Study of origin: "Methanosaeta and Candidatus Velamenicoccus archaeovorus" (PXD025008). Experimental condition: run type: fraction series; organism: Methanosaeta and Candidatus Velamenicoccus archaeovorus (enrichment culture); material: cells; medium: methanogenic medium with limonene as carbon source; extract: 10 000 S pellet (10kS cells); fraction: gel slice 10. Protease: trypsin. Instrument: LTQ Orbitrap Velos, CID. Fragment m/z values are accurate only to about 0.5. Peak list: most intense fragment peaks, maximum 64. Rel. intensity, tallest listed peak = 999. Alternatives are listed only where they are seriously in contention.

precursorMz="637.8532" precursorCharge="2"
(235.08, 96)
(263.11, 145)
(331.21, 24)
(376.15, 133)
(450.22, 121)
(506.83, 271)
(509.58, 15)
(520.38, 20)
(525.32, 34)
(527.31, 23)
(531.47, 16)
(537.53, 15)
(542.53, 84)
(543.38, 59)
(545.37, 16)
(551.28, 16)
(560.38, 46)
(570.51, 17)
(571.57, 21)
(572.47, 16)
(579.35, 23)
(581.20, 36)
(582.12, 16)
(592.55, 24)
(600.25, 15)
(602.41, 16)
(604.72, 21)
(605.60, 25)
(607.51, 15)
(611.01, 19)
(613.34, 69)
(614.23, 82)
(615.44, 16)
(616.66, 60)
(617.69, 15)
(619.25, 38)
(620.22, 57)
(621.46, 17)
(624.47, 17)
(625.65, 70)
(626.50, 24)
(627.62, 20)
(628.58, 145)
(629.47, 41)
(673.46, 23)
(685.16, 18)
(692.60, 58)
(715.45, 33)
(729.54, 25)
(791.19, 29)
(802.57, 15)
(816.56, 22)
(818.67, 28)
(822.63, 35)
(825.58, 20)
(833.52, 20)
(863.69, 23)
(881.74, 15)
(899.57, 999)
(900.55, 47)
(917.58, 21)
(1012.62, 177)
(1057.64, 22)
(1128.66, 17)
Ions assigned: {"y9": 899.57, "y10^2": 506.83, "y10": 1012.62, "b2": 263.11, "precursor-H2O^2": 628.58, "b3": 376.15, "y9^2": 450.22, "a2": 235.08, "y9 iso1": 900.55, "y6": 560.38, "b6": 715.45, "y7": 673.46, "b10": 1057.64, "b11": 1128.66}
Likeliest peptide: VYLPELGEGVAK
Estimated confidence: 99%
Precursor mass error: +0.0 ppm